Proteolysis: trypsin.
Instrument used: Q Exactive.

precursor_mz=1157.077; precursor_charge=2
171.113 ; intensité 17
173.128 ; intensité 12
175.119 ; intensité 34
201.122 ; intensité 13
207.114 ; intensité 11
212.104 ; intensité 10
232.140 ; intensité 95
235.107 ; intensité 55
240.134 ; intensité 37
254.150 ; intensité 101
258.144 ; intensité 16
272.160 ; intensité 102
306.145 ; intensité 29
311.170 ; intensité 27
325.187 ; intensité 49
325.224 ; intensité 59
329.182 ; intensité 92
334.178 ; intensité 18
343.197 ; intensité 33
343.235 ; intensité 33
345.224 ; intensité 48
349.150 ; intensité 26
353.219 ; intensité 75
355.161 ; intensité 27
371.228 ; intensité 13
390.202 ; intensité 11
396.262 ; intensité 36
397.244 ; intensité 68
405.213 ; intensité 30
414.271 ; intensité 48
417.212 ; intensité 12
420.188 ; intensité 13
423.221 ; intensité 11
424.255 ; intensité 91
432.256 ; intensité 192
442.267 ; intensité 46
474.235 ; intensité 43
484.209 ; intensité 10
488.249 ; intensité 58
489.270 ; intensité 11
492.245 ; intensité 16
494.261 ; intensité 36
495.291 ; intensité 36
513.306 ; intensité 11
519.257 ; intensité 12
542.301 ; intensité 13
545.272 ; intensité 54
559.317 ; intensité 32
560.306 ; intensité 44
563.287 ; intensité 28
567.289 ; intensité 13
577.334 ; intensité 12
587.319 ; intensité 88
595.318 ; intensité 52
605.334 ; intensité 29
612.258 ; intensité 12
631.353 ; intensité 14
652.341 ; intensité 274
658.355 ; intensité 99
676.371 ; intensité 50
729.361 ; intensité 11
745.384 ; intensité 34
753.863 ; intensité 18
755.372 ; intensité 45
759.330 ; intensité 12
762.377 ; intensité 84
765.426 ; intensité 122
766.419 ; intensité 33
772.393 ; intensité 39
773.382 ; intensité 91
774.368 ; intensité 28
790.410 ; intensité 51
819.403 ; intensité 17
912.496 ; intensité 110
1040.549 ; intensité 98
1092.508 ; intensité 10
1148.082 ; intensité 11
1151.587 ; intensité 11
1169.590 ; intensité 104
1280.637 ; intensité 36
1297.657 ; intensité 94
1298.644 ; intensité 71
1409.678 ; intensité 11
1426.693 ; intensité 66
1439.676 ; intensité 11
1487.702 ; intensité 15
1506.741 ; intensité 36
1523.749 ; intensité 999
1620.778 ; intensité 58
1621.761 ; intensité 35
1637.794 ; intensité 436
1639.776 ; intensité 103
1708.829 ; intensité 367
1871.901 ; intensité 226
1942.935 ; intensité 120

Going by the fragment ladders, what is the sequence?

A neutral mass of 2312.139 Da follows from the precursor at m/z 1157.077 with charge 2+.

y-ion ladder, read starting at the C-terminus, from H2O plus a proton (19.018):
y1 175.119: +156.101 = R
y2 232.140: +57.021 = G
y3 345.224: +113.084 = L/I
y4 432.256: +87.032 = S
y5 595.318: +163.062 = Y
y6 652.341: +57.023 = G
y7 765.426: +113.085 = L/I
y8 912.496: +147.070 = F
y9 1040.549: +128.053 = Q
y10 1169.590: +129.041 = E
y11 1297.657: +128.067 = Q
y12 1426.693: +129.036 = E
y13 1523.749: +97.056 = P
y14 1637.794: +114.045 = N
y15 1708.829: +71.035 = A
y16 1871.901: +163.072 = Y
y17 1942.935: +71.034 = A
Difference between MH+ and the last y ion: 370.21 = a gap, left open

b series, read from the N-terminus, starting from a proton (1.007):
b2 171.113: +170.106 = perhaps A + V, or G + L/I (order unknown)
b3 272.160: +101.047 = T
b4 371.228: +99.068 = V
b5 442.267: +71.039 = A
b6 605.334: +163.067 = Y
b7 676.371: +71.037 = A
b8 790.410: +114.039 = N

That gives [gap 170.106]TVAYANPEQEQFLGYSLGR; these steps do not settle the rest. Mass does not tell L from I, so L stands for either.

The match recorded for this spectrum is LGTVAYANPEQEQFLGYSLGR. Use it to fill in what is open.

LG weighs 170.106, for the gap of 170.106.
Its calculated mass is 2312.144 Da, and the precursor gives 2312.139.

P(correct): 99%
Peak labels: 1523.749 y_13 | 1637.794 y_14 | 1708.829 y_15 | 652.341 y_6 | 1871.901 y_16 | 432.256 y_4 | 765.426 y_7 | 1942.935 y_17 | 912.496 y_8 | 1169.590 y_10 | 272.160 b_3 | 254.150 b_3-H2O | 658.355 b_7-H2O | 1040.549 y_9 | 232.140 y_2 | 1297.657 y_11 | 329.182 internal GTVA | 773.382 b_8-NH3 | 424.255 b_5-H2O | 587.319 b_6-H2O | 762.377 y_13^2+ | 353.219 b_4-H2O | 1426.693 y_12 | 1620.778 y_14-NH3 | 235.107 internal AY | 595.318 y_5 | 790.410 b_8 | 676.371 b_7 | 414.271 a_5 | 345.224 y_3 | 442.267 b_5 | 772.393 b_8-H2O | 240.134 internal GTV-H2O | 1280.637 y_11-NH3 | 1506.741 y_13-NH3 | 175.119 y_1 | 343.235 a_4 | 405.213 internal VAYA | 605.334 b_6 | 306.145 internal AYA | 355.161 internal PEQ | 349.150 internal YAN | 753.863 y_13-NH3^2+ | 334.178 internal VAY | 171.113 b_2 | 819.403 y_14^2+ | 258.144 internal GTV | 201.122 internal TV | 420.188 internal AYAN | 371.228 b_4 | 577.334 a_6 | 173.128 internal TV-CO | 612.258 internal PEQEQ | 759.330 internal PEQEQF | 207.114 internal AY-CO | 1409.678 y_12-NH3 | 1148.082 prec-H2O^2+ | 1151.587 y_10-H2O | 212.104 internal NP